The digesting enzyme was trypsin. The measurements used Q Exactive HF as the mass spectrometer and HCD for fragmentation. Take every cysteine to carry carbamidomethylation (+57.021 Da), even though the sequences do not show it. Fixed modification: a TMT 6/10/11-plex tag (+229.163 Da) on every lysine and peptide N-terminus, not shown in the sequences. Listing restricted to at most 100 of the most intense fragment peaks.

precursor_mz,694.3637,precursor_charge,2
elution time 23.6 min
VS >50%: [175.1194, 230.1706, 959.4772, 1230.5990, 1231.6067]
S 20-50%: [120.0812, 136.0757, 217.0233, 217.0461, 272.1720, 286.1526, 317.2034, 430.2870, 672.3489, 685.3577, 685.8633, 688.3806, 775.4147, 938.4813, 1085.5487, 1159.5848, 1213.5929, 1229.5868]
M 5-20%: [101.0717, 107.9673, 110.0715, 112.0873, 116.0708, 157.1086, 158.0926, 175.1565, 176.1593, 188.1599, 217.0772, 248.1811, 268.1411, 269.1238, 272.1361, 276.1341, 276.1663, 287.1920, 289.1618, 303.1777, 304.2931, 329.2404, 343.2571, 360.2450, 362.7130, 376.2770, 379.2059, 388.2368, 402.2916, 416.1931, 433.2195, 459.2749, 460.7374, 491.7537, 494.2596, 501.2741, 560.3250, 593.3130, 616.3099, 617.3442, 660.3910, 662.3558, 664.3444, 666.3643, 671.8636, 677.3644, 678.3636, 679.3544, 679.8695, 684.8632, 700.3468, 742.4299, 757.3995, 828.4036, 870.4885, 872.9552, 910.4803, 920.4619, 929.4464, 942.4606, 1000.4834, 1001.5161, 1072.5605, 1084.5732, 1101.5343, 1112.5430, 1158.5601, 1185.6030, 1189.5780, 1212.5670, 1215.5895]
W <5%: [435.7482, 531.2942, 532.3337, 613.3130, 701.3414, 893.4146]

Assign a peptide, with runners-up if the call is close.
  GTATGASYFQR (99%)

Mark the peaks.
175.1194 y1; 230.1706 cleaved tag; 685.8633 prec-H2O++ iso1; 775.4147 b7; 136.0757 immonium Y; 120.0812 immonium F; 938.4813 b8; 685.3577 prec-H2O++; 1213.5929 b10; 1085.5487 b9; 688.3806 b6; 286.1526 y2-NH3; 828.4036 y7; 287.1920 b1; 757.3995 b7-H2O; 929.4464 y8; 459.2749 b3; 101.0717 immonium Q; 388.2368 b2; 1000.4834 y9; 158.0926 y1-NH3; 617.3442 b5; 433.2195 y3-NH3; 920.4619 b8-H2O; 560.3250 b4; 1101.5343 y10; 157.1086 y1-H2O; 112.0873 immonium R-NH3; 303.1777 y2; 360.2450 a2; 910.4803 a8; 700.3468 y5; 660.3910 a6; 532.3337 a4; 613.3130 y4

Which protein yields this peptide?
Transmembrane protein 254 (Tmem254, Q5U220), residues 2 to 12 (other genes whose proteins hold it: 1).

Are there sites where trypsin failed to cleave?
None present.